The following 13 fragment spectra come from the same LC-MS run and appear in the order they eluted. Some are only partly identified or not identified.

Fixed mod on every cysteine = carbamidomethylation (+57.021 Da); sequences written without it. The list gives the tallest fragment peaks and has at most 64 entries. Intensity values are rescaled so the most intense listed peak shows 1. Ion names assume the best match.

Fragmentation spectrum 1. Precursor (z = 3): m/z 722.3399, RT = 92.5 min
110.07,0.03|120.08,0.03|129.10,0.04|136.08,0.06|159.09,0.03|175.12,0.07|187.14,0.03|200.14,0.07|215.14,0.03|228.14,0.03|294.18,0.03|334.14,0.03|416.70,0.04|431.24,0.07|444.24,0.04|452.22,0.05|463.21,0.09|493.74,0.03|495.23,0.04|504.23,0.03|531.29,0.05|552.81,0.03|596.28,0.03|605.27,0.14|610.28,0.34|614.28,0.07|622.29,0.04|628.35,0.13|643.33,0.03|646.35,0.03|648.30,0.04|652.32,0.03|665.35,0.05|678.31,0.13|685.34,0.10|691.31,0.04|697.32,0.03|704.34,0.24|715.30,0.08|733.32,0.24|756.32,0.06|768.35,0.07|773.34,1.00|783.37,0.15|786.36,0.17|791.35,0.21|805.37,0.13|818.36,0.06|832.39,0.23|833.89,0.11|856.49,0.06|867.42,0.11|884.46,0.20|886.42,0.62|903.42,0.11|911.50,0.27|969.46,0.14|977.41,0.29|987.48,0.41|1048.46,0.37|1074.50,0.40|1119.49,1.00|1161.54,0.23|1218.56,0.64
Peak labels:
- F immonium, 120.08
- Y immonium, 136.08
- y1, 175.12
- a2, 187.14
- b2, 215.14
- y3, 463.21
- y4, 610.28
- b6-18, 715.30
- b6, 733.32
- y5-17, 756.32
- y5, 773.34
- b7, 832.39
- y6, 886.42
- b8, 903.42
- y7-18, 969.46
- y7, 987.48
- y8, 1074.50
- y9, 1161.54
Peptide matches:
1. LTM[+15.9949]NEQVATSSTLYFQCR, 99%
Theoretical neutral mass: 2163.9929 Da | Matched intensity: 43% | Neutral mass: 2163.998 Da
Likely interfering peptide: NLDGVTPLHVAAGAEDETEAR [z=3] - b2 228.14, y9 977.41, y10 1048.46, y11 1119.49, y12 1218.56

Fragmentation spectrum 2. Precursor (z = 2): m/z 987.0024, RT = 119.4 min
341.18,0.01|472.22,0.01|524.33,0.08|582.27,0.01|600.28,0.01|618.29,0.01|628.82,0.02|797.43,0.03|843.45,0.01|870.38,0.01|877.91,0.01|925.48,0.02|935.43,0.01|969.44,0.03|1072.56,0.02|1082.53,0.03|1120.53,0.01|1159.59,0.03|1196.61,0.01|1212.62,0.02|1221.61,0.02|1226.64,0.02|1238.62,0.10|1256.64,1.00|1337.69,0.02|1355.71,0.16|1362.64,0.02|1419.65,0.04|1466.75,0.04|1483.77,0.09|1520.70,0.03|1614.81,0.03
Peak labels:
- b4-18, 341.18
- b5-18, 472.22
- y4, 524.33
- b6-18, 600.28
- b6, 618.29
- y11^2, 628.82
- y7, 797.43
- y8, 925.48
- y9, 1072.56
- y10, 1159.59
- y11-18, 1238.62
- y11, 1256.64
- y12-18, 1337.69
- y12, 1355.71
- y13-17, 1466.75
- y13, 1483.77
- y14, 1614.81
Peptide matches:
1. GVTTMQVPSFQGTDHVIR, 99%
Theoretical neutral mass: 1971.9836 Da | Matched intensity: 85% | Neutral mass: 1971.990 Da

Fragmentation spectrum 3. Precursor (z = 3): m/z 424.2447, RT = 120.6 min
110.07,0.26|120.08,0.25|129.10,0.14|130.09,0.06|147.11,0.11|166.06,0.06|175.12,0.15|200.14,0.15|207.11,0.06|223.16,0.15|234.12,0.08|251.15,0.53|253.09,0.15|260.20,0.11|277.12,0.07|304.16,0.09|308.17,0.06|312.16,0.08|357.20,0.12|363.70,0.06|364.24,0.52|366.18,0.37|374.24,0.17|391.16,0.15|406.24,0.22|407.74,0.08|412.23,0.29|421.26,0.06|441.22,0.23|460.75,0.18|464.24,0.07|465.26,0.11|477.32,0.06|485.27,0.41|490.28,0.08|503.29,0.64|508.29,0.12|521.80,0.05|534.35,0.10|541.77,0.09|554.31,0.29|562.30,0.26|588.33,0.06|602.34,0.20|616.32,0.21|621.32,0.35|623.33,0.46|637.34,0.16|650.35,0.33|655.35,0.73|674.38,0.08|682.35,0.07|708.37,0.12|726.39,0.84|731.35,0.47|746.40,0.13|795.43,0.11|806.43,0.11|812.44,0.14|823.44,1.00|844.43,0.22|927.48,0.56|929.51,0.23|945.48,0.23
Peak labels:
- H immonium, 110.07
- F immonium, 120.08
- y1-18, 129.10
- y1-17, 130.09
- y1, 147.11
- a2, 223.16
- b2, 251.15
- y2, 260.20
- b3, 364.24
- y3, 374.24
- int(HILG), 421.26
- b4, 477.32
- y4-18, 485.27
- y4, 503.29
- b5, 534.35
- y5, 650.35
Peptide matches:
1. IHILGSFENIK, 99%
Theoretical neutral mass: 1269.7081 Da | Matched intensity: 28% | Neutral mass: 1269.712 Da
Likely interfering peptide: DHIHLDLTHLPPATLHER [z=5] - y1 175.12, b2 253.09, y2 304.16, b3 366.18, y3 441.22, y4 554.31, b5 616.32, y5 655.35, y6 726.39, b6 731.35, y7 823.44, b8 945.48

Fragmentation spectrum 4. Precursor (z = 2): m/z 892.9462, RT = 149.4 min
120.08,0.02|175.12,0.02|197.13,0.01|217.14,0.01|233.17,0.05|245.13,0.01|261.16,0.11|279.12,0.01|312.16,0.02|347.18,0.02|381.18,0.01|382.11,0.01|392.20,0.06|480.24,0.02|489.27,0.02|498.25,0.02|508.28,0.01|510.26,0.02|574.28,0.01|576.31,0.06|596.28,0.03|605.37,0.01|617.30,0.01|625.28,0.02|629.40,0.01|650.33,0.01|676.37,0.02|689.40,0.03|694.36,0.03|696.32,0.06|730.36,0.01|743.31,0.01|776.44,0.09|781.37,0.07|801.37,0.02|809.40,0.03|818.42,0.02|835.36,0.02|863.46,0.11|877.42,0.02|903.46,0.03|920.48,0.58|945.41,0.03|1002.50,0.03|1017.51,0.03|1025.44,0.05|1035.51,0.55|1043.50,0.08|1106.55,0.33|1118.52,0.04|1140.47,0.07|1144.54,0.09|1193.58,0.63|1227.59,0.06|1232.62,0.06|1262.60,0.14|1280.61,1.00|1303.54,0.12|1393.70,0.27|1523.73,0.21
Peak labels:
- F immonium, 120.08
- y1, 175.12
- int(ML-28), 217.14
- a2, 233.17
- int(ML), 245.13
- b2, 261.16
- int(FM), 279.12
- b3, 392.20
- y5, 576.31
- y6, 689.40
- y7, 776.44
- y8, 863.46
- y9-17, 903.46
- y9, 920.48
- y10, 1035.51
- y11, 1106.55
- y12, 1193.58
- y13-18, 1262.60
- y13, 1280.61
- y14, 1393.70
Peptide matches:
1. LFMLSSADGSSLSSQVR, 99%
Theoretical neutral mass: 1783.8774 Da | Matched intensity: 74% | Neutral mass: 1783.878 Da

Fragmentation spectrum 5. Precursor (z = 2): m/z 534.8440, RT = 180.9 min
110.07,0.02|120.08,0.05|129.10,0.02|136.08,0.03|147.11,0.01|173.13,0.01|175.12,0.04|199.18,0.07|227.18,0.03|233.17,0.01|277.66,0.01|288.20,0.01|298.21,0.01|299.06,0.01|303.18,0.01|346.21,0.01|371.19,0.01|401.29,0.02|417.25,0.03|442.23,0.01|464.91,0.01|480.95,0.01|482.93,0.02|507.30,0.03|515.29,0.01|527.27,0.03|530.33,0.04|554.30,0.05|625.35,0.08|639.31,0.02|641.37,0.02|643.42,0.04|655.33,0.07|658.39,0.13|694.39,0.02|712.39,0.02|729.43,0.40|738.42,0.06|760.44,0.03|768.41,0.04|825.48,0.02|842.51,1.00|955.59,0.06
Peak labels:
- y1, 175.12
- a2, 199.18
- b2, 227.18
- y2, 288.20
- int(ILA), 298.21
- int(QEL), 371.19
- y3, 401.29
- int(LAQE), 442.23
- y4, 530.33
- y5, 658.39
- y6-17, 712.39
- y6, 729.43
- y7-17, 825.48
- y7, 842.51
- y8, 955.59
Peptide matches:
1. LILAQELLR, 99%
Theoretical neutral mass: 1067.6703 Da | Matched intensity: 71% | Neutral mass: 1067.673 Da

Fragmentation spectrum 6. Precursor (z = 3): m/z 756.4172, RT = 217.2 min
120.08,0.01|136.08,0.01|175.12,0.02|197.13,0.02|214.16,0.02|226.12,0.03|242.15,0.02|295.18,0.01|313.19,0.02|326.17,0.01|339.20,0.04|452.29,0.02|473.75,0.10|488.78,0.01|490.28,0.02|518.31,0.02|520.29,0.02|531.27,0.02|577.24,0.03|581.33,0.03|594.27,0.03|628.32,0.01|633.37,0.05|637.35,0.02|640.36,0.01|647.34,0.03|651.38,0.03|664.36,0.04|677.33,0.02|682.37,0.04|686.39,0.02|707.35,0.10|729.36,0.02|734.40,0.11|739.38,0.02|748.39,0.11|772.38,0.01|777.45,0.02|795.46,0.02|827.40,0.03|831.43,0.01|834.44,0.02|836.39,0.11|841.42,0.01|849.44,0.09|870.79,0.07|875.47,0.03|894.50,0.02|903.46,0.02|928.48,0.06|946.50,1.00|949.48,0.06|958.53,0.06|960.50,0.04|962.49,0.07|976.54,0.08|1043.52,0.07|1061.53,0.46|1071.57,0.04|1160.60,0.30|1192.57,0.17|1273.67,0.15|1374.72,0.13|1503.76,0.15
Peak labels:
- y1, 175.12
- a2, 214.16
- int(PQ), 226.12
- b2, 242.15
- b3-18, 295.18
- b3, 313.19
- int(PQL), 339.20
- y8^2, 473.75
- y4, 518.31
- b5-18, 520.29
- y9^2, 531.27
- int(PQLIE), 581.33
- b6-18, 633.37
- y11^2, 637.35
- y5, 647.34
- b6, 651.38
- y6, 748.39
- y7-18, 831.43
- y7, 849.44
- y8-18, 928.48
- y8, 946.50
- b9-18, 976.54
- y9-18, 1043.52
- y9, 1061.53
- y10, 1160.60
- y11, 1273.67
- y12, 1374.72
- y13, 1503.76
Peptide matches:
1. QLAPQLIETLVDPTTENTKR, 99%
Theoretical neutral mass: 2266.2169 Da | Matched intensity: 69% | Neutral mass: 2266.230 Da

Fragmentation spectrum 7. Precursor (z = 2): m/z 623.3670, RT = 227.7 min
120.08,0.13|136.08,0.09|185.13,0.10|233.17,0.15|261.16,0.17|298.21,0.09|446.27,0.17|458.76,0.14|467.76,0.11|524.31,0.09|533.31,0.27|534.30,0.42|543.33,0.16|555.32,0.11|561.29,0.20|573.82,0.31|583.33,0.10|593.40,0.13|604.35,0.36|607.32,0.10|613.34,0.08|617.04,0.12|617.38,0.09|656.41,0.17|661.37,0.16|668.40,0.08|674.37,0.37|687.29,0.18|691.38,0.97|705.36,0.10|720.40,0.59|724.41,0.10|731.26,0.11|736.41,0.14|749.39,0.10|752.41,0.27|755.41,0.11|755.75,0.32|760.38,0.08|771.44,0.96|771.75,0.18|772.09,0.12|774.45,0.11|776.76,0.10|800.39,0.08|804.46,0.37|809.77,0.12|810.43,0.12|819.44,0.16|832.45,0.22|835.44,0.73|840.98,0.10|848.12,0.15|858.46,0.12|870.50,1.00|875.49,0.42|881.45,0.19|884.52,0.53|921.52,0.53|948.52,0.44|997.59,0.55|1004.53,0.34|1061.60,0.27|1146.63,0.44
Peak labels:
- b2, 185.13
- b3, 298.21
- y5-64, 543.33
- y5, 607.32
- y6-64, 656.41
- y6, 720.40
- y7-64, 771.44
- y7, 835.44
- y8-64, 884.52
- y8, 948.52
- y9, 1061.60
Peptide matches:
1. ALLLDLTALM[+15.9949]R, 90%
Theoretical neutral mass: 1244.7162 Da | Matched intensity: 26% | Neutral mass: 1244.719 Da

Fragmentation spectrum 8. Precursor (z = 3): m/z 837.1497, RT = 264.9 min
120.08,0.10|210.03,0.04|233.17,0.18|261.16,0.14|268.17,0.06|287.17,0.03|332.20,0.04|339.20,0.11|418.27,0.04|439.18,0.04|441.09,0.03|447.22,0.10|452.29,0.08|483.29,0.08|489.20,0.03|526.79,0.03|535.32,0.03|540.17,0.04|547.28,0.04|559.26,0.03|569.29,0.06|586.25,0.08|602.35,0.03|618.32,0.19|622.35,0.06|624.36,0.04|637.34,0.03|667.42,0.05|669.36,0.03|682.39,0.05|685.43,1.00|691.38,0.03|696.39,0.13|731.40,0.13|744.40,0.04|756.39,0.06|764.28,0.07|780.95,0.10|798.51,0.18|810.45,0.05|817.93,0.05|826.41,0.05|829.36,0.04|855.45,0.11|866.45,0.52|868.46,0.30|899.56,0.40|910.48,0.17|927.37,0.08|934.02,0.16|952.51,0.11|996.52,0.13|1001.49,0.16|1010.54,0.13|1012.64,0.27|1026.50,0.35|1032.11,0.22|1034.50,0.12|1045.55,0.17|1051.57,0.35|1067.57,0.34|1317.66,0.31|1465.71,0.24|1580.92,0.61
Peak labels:
- F immonium, 120.08
- a2, 233.17
- b2, 261.16
- int(LPG), 268.17
- int(TGK), 287.17
- b3, 332.20
- int(PGLA), 339.20
- y4, 418.27
- b4, 447.22
- int(PGLAI), 452.29
- int(PVTGK), 483.29
- int(PVGSEV), 569.29
- y7-18, 667.42
- y7, 685.43
- b7, 744.40
- y8, 798.51
- y9, 899.56
- y10, 1012.64
- y21^2, 1032.11
- y16, 1580.92
Peptide matches:
1. FLADPVTGKPVGSEVLTLPGLAISK, 90%
Theoretical neutral mass: 2508.4203 Da | Matched intensity: 42% | Neutral mass: 2508.427 Da

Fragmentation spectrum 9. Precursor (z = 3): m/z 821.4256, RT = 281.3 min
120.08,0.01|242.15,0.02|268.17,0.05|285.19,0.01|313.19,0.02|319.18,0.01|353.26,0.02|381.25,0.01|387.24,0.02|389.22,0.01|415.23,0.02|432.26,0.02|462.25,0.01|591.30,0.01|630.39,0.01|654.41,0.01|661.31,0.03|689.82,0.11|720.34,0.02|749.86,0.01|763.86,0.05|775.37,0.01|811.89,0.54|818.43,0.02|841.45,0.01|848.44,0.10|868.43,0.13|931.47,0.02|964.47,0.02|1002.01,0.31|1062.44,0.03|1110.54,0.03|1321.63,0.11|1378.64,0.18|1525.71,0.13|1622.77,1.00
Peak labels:
- F immonium, 120.08
- b3, 242.15
- int(PGI), 268.17
- a4, 285.19
- b4, 313.19
- int(PGIL), 381.25
- int(FPGI), 415.23
- y3, 462.25
- y10^2, 661.31
- y11^2, 689.82
- y5, 720.34
- y13^2, 811.89
- y6, 848.44
- y14^2, 868.43
- y17^2, 1002.01
- y10, 1321.63
- y11, 1378.64
- y12, 1525.71
- y13, 1622.77
Peptide matches:
1. LAGAFPGILPFGPNFDKEEWTR, 99%
Theoretical neutral mass: 2461.2430 Da | Matched intensity: 90% | Neutral mass: 2461.255 Da

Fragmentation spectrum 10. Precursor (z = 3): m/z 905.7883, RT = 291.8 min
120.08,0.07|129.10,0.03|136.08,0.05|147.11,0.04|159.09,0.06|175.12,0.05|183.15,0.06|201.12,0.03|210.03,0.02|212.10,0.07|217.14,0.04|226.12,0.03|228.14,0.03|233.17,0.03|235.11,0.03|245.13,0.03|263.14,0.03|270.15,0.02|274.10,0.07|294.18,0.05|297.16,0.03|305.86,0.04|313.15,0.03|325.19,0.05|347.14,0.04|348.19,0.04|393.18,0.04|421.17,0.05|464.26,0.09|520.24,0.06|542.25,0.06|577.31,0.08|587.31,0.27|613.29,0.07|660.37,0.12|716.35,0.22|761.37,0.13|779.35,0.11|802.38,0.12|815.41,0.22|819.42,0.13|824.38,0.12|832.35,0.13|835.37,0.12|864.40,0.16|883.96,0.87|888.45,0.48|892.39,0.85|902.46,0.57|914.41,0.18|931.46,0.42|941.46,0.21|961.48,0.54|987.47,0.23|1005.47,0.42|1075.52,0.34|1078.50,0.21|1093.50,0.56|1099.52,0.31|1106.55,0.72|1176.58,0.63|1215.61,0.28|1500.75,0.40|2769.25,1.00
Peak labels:
- F immonium, 120.08
- y1-18, 129.10
- y1, 147.11
- a2, 183.15
- int(GGI), 228.14
- int(IPN), 325.19
- y3, 348.19
- y6, 660.37
- b8, 835.37
- a9, 864.40
- b9, 892.39
- y8, 961.48
- b10-18, 987.47
- b10, 1005.47
- y9, 1075.52
- y10, 1176.58
- b12, 1215.61
- y13, 1500.75
Peptide matches:
1. LPEGM[+15.9949]SFGGIPIPNLTNWDAQLNSK, 90%
Theoretical neutral mass: 2714.3374 Da | Matched intensity: 35% | Neutral mass: 2714.343 Da

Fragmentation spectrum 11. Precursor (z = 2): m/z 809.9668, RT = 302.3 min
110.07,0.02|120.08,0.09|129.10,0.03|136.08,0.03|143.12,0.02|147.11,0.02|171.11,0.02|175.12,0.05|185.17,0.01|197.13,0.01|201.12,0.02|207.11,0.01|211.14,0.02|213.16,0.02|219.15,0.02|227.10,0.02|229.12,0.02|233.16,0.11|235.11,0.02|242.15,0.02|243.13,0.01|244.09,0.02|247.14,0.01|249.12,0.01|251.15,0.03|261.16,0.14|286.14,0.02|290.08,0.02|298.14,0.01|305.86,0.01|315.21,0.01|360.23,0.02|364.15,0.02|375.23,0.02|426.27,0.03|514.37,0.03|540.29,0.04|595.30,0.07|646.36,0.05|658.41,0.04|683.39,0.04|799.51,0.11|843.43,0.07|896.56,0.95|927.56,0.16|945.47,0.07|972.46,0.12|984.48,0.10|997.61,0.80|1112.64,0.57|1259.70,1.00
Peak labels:
- F immonium, 120.08
- y1, 175.12
- int(LV-28), 185.17
- int(LS), 201.12
- int(LV), 213.16
- int(VF-28), 219.15
- a2, 233.16
- int(VF), 247.14
- b2, 261.16
- b3, 360.23
- int(FDT), 364.15
- y7, 799.51
- y8, 896.56
- y9, 997.61
- y10, 1112.64
- y11, 1259.70
Peptide matches:
1. FLVFDTPPTLSLLR, 99%
Theoretical neutral mass: 1617.9130 Da | Matched intensity: 76% | Neutral mass: 1617.919 Da

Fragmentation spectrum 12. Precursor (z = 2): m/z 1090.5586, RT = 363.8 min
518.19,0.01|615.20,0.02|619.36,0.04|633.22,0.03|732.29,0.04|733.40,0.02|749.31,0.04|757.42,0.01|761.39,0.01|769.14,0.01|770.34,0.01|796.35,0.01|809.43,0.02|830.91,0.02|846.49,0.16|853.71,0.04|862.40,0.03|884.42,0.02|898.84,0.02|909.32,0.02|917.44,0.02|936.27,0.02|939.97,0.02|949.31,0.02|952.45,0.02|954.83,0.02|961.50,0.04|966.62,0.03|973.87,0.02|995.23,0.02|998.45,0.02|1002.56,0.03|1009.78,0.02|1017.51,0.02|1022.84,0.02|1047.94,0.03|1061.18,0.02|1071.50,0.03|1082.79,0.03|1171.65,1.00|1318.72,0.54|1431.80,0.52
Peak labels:
- b5-18, 518.19
- y5, 619.36
- b6-17, 633.22
- b7-17, 732.29
- y6, 733.40
- b7, 749.31
- y13-17^2, 757.42
- y7, 846.49
- b8, 862.40
- y8, 961.50
- y10, 1171.65
- y11, 1318.72
- y12, 1431.80
Peptide matches:
1. DGTDFNVLFPLDINPFTVR, 90%
Theoretical neutral mass: 2179.0950 Da | Matched intensity: 80% | Neutral mass: 2179.103 Da

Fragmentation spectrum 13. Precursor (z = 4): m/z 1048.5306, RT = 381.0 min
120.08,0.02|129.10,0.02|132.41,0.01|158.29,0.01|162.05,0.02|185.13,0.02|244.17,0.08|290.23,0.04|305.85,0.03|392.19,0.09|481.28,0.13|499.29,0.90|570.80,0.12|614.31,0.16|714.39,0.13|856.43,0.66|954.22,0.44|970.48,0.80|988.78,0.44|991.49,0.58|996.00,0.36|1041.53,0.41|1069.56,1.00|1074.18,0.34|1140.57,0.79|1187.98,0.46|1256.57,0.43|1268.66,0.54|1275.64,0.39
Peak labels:
- F immonium, 120.08
- y1-18, 129.10
- int(AL), 185.13
- y2, 244.17
- y5-18, 481.28
- y5, 499.29
- b11^2, 570.80
- y6, 614.31
- y8, 856.43
- b9, 970.48
- y29^3, 1041.53
- b10, 1069.56
- b11, 1140.57
Peptide matches:
1. GKLEDDQALVALCSAAGAFVDAWQHQQQALILEDPGTPK, 60%
Neutral mass: 4190.093 Da

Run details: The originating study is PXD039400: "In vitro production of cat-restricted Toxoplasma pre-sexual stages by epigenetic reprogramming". Species listed for the study: Homo sapiens and Toxoplasma gondii RH. Sample details: strain: RH AP2XII-1 mAID / AP2XI-2 mAID; material: infected human foreskin fibroblast cells; genotype: AP2XII-1 and AP2XI-2 conditional double knockdown (auxin-inducible degron); treatment: indole-3-acetic acid (AP2 depletion); time: 48 h; medium: DMEM with 10% fetal bovine serum. The sample was digested using trypsin. What were the spectra measured on? Q Exactive HF.